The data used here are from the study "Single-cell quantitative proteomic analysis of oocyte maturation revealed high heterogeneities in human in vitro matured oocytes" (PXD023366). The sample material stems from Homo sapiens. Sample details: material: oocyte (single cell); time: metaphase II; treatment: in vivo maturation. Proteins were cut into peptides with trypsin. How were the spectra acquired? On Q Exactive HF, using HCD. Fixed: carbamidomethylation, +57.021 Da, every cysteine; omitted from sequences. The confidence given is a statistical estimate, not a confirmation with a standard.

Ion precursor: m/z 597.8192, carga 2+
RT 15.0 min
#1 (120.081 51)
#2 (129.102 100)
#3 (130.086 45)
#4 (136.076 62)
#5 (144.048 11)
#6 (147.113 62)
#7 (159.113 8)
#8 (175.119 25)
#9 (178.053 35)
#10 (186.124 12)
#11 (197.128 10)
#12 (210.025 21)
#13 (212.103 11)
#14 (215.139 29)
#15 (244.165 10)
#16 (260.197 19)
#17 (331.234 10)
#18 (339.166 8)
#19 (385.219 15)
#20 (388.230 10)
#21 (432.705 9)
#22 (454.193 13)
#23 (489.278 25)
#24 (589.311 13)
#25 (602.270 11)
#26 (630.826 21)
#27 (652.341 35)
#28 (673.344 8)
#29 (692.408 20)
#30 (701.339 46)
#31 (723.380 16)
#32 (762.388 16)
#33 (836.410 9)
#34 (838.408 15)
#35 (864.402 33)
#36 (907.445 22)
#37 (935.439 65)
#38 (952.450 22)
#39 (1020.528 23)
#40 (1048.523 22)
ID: RLDGCVYAIK (confidence 99%)
PTMs: only the fixed ones
Chemical formula: C52H87N15O15S
Calculated monoisotopic mass: 1193.6227 Da
Mass error: +1.0 ppm
Bonds covered: 6 of 9
From protein: Wee1-like protein kinase 2 (WEE2, P0C1S8)
Position in protein: 232-241
Species: Homo sapiens
Precursor neutral mass: 1193.624 Da
Fragment assignments:
129.102 y(1)-18
935.439 b(8)
136.076 immonium Y
147.113 y(1)
701.339 b(6)
130.086 y(1)-17
864.402 b(7)
1020.528 a(9)
1048.523 b(9)
907.445 a(8)
260.197 y(2)
385.219 b(3)
602.270 b(5)
331.234 y(3)
432.705 b(7)^2+
836.410 a(7)
673.344 a(6)